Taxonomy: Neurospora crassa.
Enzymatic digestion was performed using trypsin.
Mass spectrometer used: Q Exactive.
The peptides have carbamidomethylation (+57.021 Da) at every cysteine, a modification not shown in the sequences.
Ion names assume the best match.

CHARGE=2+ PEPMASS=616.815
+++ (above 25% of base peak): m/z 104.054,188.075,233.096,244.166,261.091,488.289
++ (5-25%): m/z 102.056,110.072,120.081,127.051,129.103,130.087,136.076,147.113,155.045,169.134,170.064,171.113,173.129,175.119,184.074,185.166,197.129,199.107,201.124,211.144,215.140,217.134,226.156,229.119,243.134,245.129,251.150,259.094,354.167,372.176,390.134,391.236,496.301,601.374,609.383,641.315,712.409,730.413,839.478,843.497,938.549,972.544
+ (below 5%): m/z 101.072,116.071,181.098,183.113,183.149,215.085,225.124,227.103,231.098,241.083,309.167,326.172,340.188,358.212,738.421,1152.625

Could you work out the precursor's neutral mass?
By the relation M = (m/z − 1.00728) × 2, M is 1231.615 Da.

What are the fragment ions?
147.113 is y_1 +K | 244.166 is y_2 +P | 391.236 is y_3 +F | 488.289 is y_4 +P | 601.374 is y_5 +L | 730.413 is y_6 +E | 843.497 is y_7 +I | 972.544 is y_8 +E | 261.091 is b_2 +ME | 390.134 is b_3 +E | 129.103 is y_1-H2O | 130.087 is y_1-NH3 | 226.156 is y_2-H2O | 712.409 is y_6-H2O | 233.096 is a_2 | 183.149 is int LP-CO | 211.144 is int LP | 215.140 is int EI-CO | 217.134 is int PF-CO | 225.124 is int EI-H2O | 231.098 is int EE-CO | 241.083 is int EE-H2O | 243.134 is int EI | 245.129 is int PF | 259.094 is int EE | 340.188 is int ELP | 354.167 is int EEI-H2O | 358.212 is int LPF | 372.176 is int EEI | 102.056 is E immonium | 104.054 is M immonium | 120.081 is F immonium

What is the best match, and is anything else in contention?
  MEEIELPFPK - 99%

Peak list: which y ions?
y1, y2, y3, y4, y5, y6, y7 and y8.

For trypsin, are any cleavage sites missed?
Count: 0.

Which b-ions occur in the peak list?
b2 and b3.

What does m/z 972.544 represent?
Identity of m/z 972.544: y_8 - the last 8 residues (EIELPFPK), charge 1+.